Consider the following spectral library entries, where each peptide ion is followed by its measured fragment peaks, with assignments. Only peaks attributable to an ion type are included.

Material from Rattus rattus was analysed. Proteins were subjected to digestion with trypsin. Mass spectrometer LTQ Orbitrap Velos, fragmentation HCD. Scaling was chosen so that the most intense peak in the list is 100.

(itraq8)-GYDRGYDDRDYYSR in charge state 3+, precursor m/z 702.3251
112.087 | 22 imm. R-NH3
136.076 | 100 imm. Y
157.107 | 7 y1-H2O
158.092 | 21 y1-NH3
175.119 | 60 y1
245.124 | 17 y2-NH3
251.103 | 10 internal YS
262.151 | 12 y2
272.135 | 9 internal DR
279.097 | 6 internal YD
362.231 | 22 b1
387.163 | 9 internal DDR
398.715 | 6 b4++
408.187 | 6 y3-NH3
421.693 | 9 y6-NH3++
425.214 | 15 y3
430.206 | 34 y6++
487.720 | 44 y7++
492.219 | 10 internal YDRG
497.298 | 10 a2
525.294 | 10 b2
550.223 | 6 internal YDDR
566.270 | 10 b7++
570.267 | 9 y4-H2O
588.278 | 62 y4
598.261 | 6 internal RDYY
623.785 | 9 b8++
640.323 | 23 b3
685.294 | 16 y5-H2O
686.281 | 12 y5-NH3
750.833 | 9 b10-NH3++
842.382 | 8 y6-NH3
957.405 | 7 y7-NH3
1131.526 | 11 b7
How sure: high

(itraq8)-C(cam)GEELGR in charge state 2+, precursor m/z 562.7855
102.055 | 40 imm. E
112.087 | 29 imm. R-NH3
133.043 | 13 imm. C(cam)
158.092 | 78 y1-NH3
175.119 | 100 y1
215.114 | 35 y2-NH3
232.140 | 28 y2
328.198 | 13 y3-NH3
345.224 | 40 y3
465.240 | 13 b1
474.267 | 17 y4
522.261 | 13 b2
623.311 | 10 a3
651.302 | 12 b3
How sure: high

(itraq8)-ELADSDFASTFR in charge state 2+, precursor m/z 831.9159
102.055 | 9 imm. E
112.087 | 19 imm. R-NH3
158.092 | 59 y1-NH3
175.119 | 99 y1
256.092 | 11 internal ADS-H2O
274.103 | 10 internal ADS
300.083 | 29 internal DSD-H2O
300.156 | 9 internal LAD
305.161 | 43 y2-NH3
318.094 | 22 internal DSD
322.187 | 20 y2
350.135 | 21 internal SDF
389.131 | 16 internal ADSD
406.257 | 15 a1
423.235 | 8 y3
434.252 | 100 b1
510.268 | 9 y4
547.336 | 21 b2
728.372 | 27 y6
733.402 | 10 b4
935.456 | 13 b6
How sure: high